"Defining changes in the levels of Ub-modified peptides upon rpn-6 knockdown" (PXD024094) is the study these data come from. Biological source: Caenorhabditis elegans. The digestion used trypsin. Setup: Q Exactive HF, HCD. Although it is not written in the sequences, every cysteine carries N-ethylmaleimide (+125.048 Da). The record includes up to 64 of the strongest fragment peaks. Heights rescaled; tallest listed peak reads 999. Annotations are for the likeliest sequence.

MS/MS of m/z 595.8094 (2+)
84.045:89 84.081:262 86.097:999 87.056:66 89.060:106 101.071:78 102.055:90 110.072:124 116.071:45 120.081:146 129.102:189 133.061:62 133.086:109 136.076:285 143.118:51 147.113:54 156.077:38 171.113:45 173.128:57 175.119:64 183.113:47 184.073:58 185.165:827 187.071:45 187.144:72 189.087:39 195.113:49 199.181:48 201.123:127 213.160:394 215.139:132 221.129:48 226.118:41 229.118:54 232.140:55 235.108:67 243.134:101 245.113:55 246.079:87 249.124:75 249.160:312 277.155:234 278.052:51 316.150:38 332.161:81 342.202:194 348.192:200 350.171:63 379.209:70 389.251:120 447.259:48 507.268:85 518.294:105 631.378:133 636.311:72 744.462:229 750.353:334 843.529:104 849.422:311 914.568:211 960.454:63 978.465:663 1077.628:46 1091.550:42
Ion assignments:
y(1) +R 175.119
y(2) +G 232.140
y(3) +F 379.209
y(4) +Q 507.268
y(5) +E 636.311
y(6) +N 750.353
y(7) +V 849.422
y(8) +E 978.465
y(9) +I 1091.550
b(2) +VI 213.160
b(3) +E 342.202
y(8)-H2O 960.454
a(2) 185.165
EV-CO internal 201.123
IE-CO internal 215.139
EV internal 229.118
IE internal 243.134
immonium E-H2O 84.045
immonium L/I 86.097
immonium N 87.056
immonium Q 101.071
immonium E 102.055
immonium F 120.081
Candidates:
1. VIEVNEQFGR (prob. 90%)
Elemental formula: C52H83N15O17
Error: -4.1 ppm
Bond coverage: 9 of 9
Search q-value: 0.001
Protein: Probable voltage-dependent anion-selective channel (vdac-1, Q21752)
Location: 85-94
Organism: Caenorhabditis elegans
Measured neutral mass: 1189.604 Da
Peptide ends: one end was not made by the enzyme
Residues the ladder does not order: none